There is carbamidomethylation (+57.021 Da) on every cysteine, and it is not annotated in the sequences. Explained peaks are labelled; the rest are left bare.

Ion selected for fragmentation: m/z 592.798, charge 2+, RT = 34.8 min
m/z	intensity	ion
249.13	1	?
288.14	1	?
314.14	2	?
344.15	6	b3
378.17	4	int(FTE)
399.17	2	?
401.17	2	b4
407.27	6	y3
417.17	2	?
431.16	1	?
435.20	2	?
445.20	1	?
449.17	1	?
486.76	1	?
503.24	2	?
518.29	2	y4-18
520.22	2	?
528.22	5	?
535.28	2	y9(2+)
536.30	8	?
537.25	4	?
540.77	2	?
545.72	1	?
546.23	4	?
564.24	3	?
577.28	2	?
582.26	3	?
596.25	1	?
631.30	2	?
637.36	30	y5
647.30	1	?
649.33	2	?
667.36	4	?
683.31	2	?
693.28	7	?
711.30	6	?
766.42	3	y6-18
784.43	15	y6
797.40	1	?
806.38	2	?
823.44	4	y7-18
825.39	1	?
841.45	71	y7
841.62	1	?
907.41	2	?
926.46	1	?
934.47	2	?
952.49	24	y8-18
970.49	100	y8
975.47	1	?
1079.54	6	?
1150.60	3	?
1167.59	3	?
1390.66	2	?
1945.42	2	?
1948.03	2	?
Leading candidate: DVEGFTEFLK, 99%
PTMs: none
Theoretical neutral mass: 1183.5761 Da
Matched intensity: 72%
Cleavages seen: 6 of 9
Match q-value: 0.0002
Neutral mass: 1183.581 Da
Order not fixed by the main ion series: T6-E7, F8-K10

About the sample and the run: The biological material was derived from Phytophthora nicotianae. The digestion used trypsin. Instrument for these spectra: timsTOF Pro.